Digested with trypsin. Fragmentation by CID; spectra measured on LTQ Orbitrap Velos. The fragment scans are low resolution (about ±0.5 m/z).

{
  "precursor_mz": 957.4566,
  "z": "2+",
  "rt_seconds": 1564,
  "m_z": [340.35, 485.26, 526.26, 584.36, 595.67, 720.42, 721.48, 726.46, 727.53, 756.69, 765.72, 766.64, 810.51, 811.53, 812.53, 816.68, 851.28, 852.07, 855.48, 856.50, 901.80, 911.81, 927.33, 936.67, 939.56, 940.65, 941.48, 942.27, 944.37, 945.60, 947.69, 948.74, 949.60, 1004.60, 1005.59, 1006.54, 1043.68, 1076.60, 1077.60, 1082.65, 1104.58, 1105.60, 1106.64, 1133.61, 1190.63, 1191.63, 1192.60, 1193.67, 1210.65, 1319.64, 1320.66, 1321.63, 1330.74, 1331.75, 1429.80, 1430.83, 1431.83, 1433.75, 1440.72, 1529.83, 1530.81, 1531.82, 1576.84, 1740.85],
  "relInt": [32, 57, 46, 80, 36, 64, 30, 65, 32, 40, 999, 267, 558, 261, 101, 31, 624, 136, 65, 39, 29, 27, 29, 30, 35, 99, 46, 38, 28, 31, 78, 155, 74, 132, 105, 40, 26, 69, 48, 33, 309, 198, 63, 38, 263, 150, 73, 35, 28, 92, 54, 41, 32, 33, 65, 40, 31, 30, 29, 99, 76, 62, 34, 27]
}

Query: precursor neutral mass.
1912.899 Da; that is (m/z − 1.00728) times 2.

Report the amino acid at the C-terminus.
Arginine, symbol R.

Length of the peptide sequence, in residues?
Length: 17 residues.

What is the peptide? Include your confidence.
1. (-17.03)-QSSVPLEGEGHPEVFYR (99%)

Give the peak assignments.
y(13)++ = 765.72 | y(6) = 810.51 | b(11) = 1104.58 | y(10) = 1190.63 | y(6) isotope = 811.53 | b(11) isotope = 1105.60 | p-H2O++ = 948.74 | y(10) isotope = 1191.63 | y(8) = 1004.60 | y(8) isotope = 1005.59 | y(13) = 1529.83 | y(11) = 1319.64 | y(4) = 584.36 | y(7) = 947.69 | y(13) isotope = 1530.81 | a(11) = 1076.60 | b(14) = 1429.80 | y(3) = 485.26 | y(11) isotope = 1320.66 | b(14) isotope = 1430.83 | y(9) = 1133.61 | a(10) = 939.56 | b(15) = 1576.84 | b(13) isotope = 1331.75 | b(13) = 1330.74

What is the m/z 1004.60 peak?
m/z 1004.60 is labelled y(8), which refers to the last 8 residues (GHPEVFYR), charge 1+.